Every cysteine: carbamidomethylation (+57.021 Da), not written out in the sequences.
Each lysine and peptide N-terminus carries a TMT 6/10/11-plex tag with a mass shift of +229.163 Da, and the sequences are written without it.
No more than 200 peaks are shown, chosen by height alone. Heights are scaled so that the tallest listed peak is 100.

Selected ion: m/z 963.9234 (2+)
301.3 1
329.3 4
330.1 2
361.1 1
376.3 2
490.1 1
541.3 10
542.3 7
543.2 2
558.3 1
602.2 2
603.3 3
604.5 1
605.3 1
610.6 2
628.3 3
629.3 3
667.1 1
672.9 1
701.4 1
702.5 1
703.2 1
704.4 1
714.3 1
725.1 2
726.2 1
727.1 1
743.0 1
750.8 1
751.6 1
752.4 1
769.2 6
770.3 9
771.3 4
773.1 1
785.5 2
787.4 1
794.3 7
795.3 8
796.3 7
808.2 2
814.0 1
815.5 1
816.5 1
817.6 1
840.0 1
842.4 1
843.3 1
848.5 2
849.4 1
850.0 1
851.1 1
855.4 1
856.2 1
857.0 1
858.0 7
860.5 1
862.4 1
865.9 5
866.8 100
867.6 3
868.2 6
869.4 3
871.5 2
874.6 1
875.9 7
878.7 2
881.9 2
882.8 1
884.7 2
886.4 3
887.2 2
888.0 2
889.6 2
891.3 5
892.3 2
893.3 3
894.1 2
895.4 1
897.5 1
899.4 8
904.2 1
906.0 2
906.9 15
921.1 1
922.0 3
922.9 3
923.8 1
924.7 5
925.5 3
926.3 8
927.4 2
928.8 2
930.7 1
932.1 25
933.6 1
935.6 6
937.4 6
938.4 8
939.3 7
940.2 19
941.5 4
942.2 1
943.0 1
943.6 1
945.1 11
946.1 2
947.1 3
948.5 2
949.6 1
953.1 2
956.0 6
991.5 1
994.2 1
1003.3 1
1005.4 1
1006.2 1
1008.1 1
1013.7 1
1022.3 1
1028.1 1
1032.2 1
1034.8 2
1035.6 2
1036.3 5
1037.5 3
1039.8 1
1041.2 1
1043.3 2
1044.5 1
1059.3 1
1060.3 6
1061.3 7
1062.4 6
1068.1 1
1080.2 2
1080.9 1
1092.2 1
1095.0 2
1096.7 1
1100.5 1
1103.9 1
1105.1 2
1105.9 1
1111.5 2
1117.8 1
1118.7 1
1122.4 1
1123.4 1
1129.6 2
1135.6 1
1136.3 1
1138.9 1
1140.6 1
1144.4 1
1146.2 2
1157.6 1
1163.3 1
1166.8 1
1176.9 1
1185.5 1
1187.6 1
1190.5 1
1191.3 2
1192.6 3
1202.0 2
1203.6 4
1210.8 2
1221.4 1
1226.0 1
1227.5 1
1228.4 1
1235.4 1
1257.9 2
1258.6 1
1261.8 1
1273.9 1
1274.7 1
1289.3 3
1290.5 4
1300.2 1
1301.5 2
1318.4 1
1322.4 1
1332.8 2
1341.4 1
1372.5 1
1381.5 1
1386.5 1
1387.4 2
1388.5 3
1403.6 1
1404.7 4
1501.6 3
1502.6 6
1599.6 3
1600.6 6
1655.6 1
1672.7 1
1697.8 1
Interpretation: VPDSPS(ph)PAPS(ph)LEEGR - probable
Elemental formula: C73[13C]4H126N19[15N]O33P2; Mass error: -2.8 ppm; Bonds covered: 7 of 14; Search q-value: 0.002; Source protein: Dachshund homolog 1 (DACH1, Q9UI36); Protein positions: 488-502; Organism: Homo sapiens; Measured neutral mass: 1925.832 Da
Fragment ions: 329.3 b1+, 541.3 b3+, 603.3 y5+, 604.5 y5+ isotope, 628.3 b4+, 770.3 y6+, 771.3 y6+ isotope, 794.3 b6-H3PO4+, 891.3 b7-H3PO4+, 937.4 y9-H3PO4+, 938.4 y8+, 1501.6 y13+

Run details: Species sampled: Homo sapiens. Conditions of this sample: strain: HEK293T; material: cells; extract: phosphopeptide enrichment (Fe-NTA); fraction: 2. The protease here was trypsin. Instrument: Orbitrap Fusion Lumos, CID. Fragment masses are of low resolution, good to about 0.5 m/z.